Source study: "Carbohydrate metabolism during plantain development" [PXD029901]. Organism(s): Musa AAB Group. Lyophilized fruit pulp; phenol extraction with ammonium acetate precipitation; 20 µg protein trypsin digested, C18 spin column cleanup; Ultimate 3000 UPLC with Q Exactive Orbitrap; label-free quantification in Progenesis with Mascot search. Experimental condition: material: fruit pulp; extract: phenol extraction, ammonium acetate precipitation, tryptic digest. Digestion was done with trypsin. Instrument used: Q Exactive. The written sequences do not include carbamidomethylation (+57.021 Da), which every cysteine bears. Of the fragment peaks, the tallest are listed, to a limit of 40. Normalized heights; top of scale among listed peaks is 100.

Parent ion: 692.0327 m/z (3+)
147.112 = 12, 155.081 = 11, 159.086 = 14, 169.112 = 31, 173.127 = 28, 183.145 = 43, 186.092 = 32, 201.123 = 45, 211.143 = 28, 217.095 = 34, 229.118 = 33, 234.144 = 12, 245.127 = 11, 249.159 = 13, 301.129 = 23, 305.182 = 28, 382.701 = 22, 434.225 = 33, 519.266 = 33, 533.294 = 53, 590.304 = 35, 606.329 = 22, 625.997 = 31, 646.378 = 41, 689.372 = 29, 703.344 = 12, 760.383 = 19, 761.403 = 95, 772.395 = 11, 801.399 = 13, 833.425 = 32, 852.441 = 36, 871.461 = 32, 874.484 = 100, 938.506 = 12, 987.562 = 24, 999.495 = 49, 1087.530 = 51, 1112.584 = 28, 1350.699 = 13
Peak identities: 147.112 y1; 234.144 y2; 305.182 y3; 434.225 y4; 533.294 y5; 646.378 y6; 761.403 y7; 871.461 b8; 874.484 y8; 987.562 y9; 1087.530 b10
Match: ANTLDKVESEILDLVEASK
Confidence: 99%
Next best: n/a
Modified residues: none; Chemical formula: C89H152N22O34; Theoretical neutral mass: 2073.0841 Da; Precursor error: -3.8 ppm; Intensity explained: 39%; Residues the ladder does not order: A1-E8, S9-E10